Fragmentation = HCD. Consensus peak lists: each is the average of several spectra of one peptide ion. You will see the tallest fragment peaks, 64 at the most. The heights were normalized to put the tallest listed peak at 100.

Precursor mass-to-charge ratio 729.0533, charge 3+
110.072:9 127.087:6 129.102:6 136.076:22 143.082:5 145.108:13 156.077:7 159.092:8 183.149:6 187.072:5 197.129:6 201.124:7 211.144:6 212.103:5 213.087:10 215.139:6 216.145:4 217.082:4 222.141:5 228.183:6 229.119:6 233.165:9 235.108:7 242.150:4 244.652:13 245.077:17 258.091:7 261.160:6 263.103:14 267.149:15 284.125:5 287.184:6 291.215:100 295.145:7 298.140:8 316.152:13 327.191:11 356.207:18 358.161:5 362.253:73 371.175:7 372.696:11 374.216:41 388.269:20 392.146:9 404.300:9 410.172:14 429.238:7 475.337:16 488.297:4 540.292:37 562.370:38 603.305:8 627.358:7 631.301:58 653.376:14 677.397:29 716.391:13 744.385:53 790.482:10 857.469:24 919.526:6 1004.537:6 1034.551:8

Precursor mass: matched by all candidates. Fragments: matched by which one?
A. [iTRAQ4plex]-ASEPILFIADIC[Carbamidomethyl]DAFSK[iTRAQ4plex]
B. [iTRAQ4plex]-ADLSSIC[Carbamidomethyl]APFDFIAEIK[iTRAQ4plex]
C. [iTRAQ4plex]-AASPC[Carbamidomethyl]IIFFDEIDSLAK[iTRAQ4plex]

[iTRAQ4plex]-AASPC[Carbamidomethyl]IIFFDEIDSLAK[iTRAQ4plex] (C). Matched ions (b and y): 3 for A, 3 for B and 15 for C.

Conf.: 0.99
What each peak is: 291.215 is y1 | 362.253 is y2 | 475.337 is y3 | 562.370 is y4 | 677.397 is y5 | 790.482 is y6 | 919.526 is y7 | 1034.551 is y8 | 216.145 is b1 | 287.184 is b2 | 374.216 is b3 | 631.301 is b5 | 744.385 is b6 | 857.469 is b7 | 1004.537 is b8 | 356.207 is b3-18 | 603.305 is a5 | 716.391 is a6 | 201.124 is int(SL) | 217.082 is int(DE-28) | 229.119 is int(ID) | 233.165 is int(IF-28) | 235.108 is int(FD-28) | 245.077 is int(DE) | 258.091 is int(PC[Carbamidomethyl]) | 261.160 is int(IF) | 263.103 is int(FD) | 267.149 is int(FF-28) | 295.145 is int(FF) | 298.140 is int(IDS-18) | 316.152 is int(IDS) | 358.161 is int(DEI) | 371.175 is int(PC[Carbamidomethyl]I) | 392.146 is int(FDE) | 410.172 is int(FFD) | 429.238 is int(IDSL) | 145.108 is cleaved tag